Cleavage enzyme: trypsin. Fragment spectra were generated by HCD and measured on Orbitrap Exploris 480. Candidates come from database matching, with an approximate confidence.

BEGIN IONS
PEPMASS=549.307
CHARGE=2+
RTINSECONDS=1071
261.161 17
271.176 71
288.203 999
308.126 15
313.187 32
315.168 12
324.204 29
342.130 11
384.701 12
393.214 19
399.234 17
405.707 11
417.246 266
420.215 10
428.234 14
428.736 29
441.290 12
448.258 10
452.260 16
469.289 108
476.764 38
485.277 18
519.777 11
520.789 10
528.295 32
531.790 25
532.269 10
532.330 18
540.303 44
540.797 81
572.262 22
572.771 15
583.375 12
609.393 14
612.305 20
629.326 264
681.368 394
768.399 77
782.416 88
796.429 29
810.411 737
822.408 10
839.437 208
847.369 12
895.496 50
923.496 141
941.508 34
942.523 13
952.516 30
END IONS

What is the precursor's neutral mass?
1096.599 Da, from (m/z − 1.00728) × 2.

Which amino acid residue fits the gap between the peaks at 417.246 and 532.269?
Spacing 115.023 -> aspartate (D), residue mass 115.027.

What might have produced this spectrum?
GAIARPDEIR (0.99)

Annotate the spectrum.
271.176: y_2-NH3+; 288.203: y_2+; 313.187: b_4+; 315.168: y_5++; 342.130: int PDE; 384.701: y_6-NH3++; 393.214: y_6++; 399.234: y_3-H2O+; 405.707: b_8++; 417.246: y_3+; 428.736: y_7++; 452.260: b_5-NH3+; 469.289: b_5+; 476.764: y_8-NH3++; 485.277: y_8++; 532.269: y_4+; 540.303: precursor-H2O++; 540.797: precursor-NH3++; 612.305: y_5-NH3+; 629.326: y_5+; 681.368: b_7+; 768.399: y_6-NH3+; 782.416: a_8+; 810.411: b_8+; 839.437: y_7-NH3+; 895.496: a_9+; 923.496: b_9+; 952.516: y_8-NH3+